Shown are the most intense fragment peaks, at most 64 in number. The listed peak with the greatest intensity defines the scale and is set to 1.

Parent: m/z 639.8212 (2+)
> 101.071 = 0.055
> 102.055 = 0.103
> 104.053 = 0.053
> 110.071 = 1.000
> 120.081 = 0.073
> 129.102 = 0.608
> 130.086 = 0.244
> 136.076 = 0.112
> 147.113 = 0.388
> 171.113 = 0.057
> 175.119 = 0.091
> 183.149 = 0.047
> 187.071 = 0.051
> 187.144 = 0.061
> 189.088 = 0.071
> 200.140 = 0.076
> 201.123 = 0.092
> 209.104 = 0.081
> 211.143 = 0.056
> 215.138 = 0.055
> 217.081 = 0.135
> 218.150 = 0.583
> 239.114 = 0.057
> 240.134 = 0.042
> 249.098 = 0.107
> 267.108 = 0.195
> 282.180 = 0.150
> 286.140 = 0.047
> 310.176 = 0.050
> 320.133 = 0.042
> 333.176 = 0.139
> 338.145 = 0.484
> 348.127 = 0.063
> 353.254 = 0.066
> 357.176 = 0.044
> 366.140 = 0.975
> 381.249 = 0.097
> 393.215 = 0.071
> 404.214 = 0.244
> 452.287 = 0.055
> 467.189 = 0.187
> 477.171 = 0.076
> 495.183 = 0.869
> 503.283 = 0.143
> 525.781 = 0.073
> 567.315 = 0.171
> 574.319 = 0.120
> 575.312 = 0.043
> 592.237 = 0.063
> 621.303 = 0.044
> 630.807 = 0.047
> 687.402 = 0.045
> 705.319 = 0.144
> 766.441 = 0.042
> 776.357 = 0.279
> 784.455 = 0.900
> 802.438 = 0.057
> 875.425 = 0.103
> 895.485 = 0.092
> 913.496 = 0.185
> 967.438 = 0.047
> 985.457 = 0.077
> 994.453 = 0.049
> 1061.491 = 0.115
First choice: (+27.99)-EAHEPLAVADAK, 0.85
Molecular formula: C55H87N15O20; Theoretical neutral mass: 1277.6252 Da; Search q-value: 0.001
Peak annotations: immonium E 102.06 | immonium H 110.07 | y1-H2O 129.10 | y1-NH3 130.09 | y1 147.11 | int(AV) 171.11 | int(PL-CO) 183.15 | int(AD) 187.07 | y2-H2O 200.14 | y2-NH3 201.12 | int(AH) 209.10 | int(PL) 211.14 | y2 218.15 | int(HE-CO) 239.11 | int(HE-H2O) 249.10 | int(HE) 267.11 | int(PLA) 282.18 | int(VAD) 286.14 | y3 333.18 | a3 338.15 | b3-H2O 348.13 | int(AVAD) 357.18 | b3 366.14 | int(PLAV) 381.25 | y4 404.21 | int(PLAVA) 452.29 | a4 467.19 | b4-H2O 477.17 | b4 495.18 | y5 503.28 | y10++ 525.78 | int(PLAVAD) 567.32 | y6 574.32 | b5 592.24 | p-H2O++ 630.81 | y7 687.40 | b6 705.32 | y8-H2O 766.44 | b7 776.36 | y8 784.46 | b8 875.43 | y9-H2O 895.49 | y9 913.50 | b10 1061.49

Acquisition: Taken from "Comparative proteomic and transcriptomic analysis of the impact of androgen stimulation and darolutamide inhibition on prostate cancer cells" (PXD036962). Taxonomy: Homo sapiens. Recorded for this sample: strain: VCaP; material: prostate cancer cell line. The digestion used trypsin. The mass spectrometer used was Q Exactive Plus, with HCD as the fragmentation method.